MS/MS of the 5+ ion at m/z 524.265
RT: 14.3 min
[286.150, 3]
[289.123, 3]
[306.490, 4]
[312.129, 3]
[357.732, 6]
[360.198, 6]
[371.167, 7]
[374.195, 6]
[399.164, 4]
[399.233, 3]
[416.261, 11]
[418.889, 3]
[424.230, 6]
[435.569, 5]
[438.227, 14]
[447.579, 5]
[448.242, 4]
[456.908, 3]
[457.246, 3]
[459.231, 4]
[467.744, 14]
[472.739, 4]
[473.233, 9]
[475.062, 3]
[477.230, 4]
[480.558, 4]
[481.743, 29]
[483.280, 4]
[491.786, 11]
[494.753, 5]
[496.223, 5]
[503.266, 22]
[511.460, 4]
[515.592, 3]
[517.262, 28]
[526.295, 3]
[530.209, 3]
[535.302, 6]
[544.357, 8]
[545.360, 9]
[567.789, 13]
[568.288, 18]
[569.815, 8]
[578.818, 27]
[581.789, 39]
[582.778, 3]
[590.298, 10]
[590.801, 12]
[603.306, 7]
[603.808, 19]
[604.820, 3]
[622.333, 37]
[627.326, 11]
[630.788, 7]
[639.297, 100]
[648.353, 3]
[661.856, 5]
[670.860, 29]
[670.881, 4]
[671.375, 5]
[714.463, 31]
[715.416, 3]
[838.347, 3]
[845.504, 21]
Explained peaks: y(4) at 416.261, y(5) at 544.357, y(7) at 714.463, y(7)^2+ at 357.732, y(8) at 845.504, y(9)^2+ at 491.786, y(10)^2+ at 535.302, y(11)^2+ at 578.818, y(12)^2+ at 622.333, y(13)^2+ at 670.860, y(13)^3+ at 447.579, b(6)^2+ at 374.195, b(7)^2+ at 438.227, b(8)^2+ at 481.743, b(9)^2+ at 517.262, b(10)^2+ at 581.789, b(11)^2+ at 639.297, y(3)-17 at 286.150, y(4)-17 at 399.233, y(10)-18^2+ at 526.295, y(11)-18^2+ at 569.815, y(13)-18^2+ at 661.856, b(8)-18^2+ at 472.739, b(8)-17^2+ at 473.233, b(11)-17^2+ at 630.788, SSH internal at 312.129, SSSH internal at 399.164
Sequence: ARERFSQSAEDPSSSHMGIKIRAG, confident
Modifications: none; Formula: C108H177N37O37S; Intensity explained: 66%; Protein match: Seminal vesicle secretory protein 5 (Svs5, P30933); Organism: Mus musculus; Precursor neutral mass: 2616.289 Da; Stretches of unproven order: A1-S6, G18-I19, I21-G24

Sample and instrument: The sample was obtained from Mus musculus. Sample details: material: muscle; extract: endogenous peptide extract. A protease was not used on the sample before the peptides were measured. Mass spectrometer: timsTOF HT.